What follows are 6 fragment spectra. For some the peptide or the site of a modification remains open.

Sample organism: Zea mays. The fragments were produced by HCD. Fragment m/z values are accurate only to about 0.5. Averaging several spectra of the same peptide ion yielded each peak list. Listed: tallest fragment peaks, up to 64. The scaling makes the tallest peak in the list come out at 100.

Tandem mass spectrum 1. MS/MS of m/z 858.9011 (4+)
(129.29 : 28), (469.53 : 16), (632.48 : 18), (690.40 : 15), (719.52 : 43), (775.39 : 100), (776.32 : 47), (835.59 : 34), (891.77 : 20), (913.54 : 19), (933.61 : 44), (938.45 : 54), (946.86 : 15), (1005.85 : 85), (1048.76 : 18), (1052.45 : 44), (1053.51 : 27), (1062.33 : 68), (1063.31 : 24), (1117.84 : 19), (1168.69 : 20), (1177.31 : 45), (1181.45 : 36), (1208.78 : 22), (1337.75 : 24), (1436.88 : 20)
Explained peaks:
632.48	y6
719.52	y7 +S
933.61	y9 +VD
1208.78	y12 +GAF
1337.75	y13 +E
1436.88	y14 +V
891.77	y17²⁺ +AHH
1005.85	y19²⁺ +VE
1062.33	y20²⁺ +L
775.39	b7
938.45	b8 +Y
1052.45	b9 +N
1181.45	b10 +E
1048.76	b18²⁺
1177.31	b21²⁺ +EGA
129.29	y1-H2O
1117.84	y21-H2O²⁺
776.32	b7 isotope
1053.51	b9 isotope
Shortlist:
  SRN(+0.98)GEDDYNEELVEAHHVEGAFVDSLLSTAK: 0.90
Chemical formula: C146H222N40O56
Backbone bonds with an ion: 14 of 30

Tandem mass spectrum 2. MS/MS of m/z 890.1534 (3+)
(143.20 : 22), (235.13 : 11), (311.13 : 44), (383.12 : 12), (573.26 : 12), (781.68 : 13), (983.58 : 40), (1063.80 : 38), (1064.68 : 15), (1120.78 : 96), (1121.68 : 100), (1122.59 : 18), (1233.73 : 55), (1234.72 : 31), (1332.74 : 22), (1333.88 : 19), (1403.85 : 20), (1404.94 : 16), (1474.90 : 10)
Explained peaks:
983.58	y9
1120.78	y10 +H
1233.73	y11 +L
1332.74	y12 +V
1403.85	y13 +A
1474.90	y14 +A
781.68	y15²⁺ +S
1063.80	y20²⁺
311.13	b4-H2O
143.20	a2
1234.72	y11 isotope
1333.88	y12 isotope
1404.94	y13 isotope
Shortlist:
  VAGTVDFVFGNSAAVLHDTALVVLPR: 0.90
Chemical formula: C122H194N32O35
Backbone bonds with an ion: 8 of 25

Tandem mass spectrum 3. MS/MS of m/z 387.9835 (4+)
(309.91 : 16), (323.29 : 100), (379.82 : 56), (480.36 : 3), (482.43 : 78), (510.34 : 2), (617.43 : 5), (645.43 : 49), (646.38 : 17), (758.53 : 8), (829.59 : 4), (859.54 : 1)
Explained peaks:
482.43	y4
645.43	b5
323.29	b5²⁺
758.53	b6 +L
379.82	b6²⁺
480.36	a4
617.43	a5
829.59	a7
646.38	b5 isotope
Shortlist:
  RHDVHLVPLPLPR: 0.90
Chemical formula: C71H117N23O16
Backbone bonds with an ion: 3 of 12

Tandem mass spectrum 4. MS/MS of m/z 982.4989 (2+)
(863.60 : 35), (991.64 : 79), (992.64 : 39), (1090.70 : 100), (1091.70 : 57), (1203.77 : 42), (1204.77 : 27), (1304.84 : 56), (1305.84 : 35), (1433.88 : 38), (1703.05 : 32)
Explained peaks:
863.60	y8
991.64	y9 +Q
1090.70	y10 +V
1203.77	y11 +I
1304.84	y12 +T
1433.88	y13 +E
1703.05	y16 +PTA
992.64	y9 isotope
1091.70	y10 isotope
1204.77	y11 isotope
1305.84	y12 isotope
Shortlist:
  TC(+57.02)PTAETIVQQTVAAAFR: 0.90
Chemical formula: C84H138N24O28S
Backbone bonds with an ion: 7 of 17

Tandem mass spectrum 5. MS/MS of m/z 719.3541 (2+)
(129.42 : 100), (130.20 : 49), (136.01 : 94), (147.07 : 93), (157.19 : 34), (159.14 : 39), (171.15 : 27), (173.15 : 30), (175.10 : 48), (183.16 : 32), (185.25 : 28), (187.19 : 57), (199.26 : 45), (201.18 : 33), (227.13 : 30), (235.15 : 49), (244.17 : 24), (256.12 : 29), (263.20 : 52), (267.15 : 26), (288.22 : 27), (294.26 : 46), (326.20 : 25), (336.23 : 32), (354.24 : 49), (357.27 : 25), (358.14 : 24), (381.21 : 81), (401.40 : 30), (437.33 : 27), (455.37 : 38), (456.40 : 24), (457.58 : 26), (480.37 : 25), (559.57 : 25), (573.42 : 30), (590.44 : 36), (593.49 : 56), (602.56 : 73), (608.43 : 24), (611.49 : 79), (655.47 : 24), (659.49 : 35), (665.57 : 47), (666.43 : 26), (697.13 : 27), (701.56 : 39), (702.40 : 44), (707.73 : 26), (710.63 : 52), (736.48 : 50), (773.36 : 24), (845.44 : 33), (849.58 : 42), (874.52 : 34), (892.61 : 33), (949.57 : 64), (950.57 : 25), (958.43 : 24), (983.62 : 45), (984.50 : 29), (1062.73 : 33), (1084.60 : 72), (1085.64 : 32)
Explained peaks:
147.07	y1 +K
294.26	y2 +F
381.21	y3 +S
480.37	y4 +V
593.49	y5 +L
983.62	y8 +FQD
1084.60	y9 +T
611.49	y10²⁺ +H
354.24	b3 +TDH
455.37	b4 +T
845.44	b7 +FQD
958.43	b8 +L
336.23	b3-H2O
437.33	b4-H2O
326.20	a3
710.63	p-H2O²⁺
984.50	y8 isotope
1085.64	y9 isotope
Shortlist:
  TDHTFQDLVSFK: 0.99
Chemical formula: C65H96N16O21
Backbone bonds with an ion: 8 of 11

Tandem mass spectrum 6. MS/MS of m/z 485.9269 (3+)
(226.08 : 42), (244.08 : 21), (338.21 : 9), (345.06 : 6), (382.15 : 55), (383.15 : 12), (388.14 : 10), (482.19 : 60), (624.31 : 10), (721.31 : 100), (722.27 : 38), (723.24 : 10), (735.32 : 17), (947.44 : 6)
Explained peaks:
721.31	y7
382.15	b3 +RPQ
735.32	b6 +QPQ
226.08	a2
482.19	a4
383.15	b3 isotope
722.27	y7 isotope
Shortlist:
  RPQQPQSSSTAIR: 0.60
  something unlisted: 0.40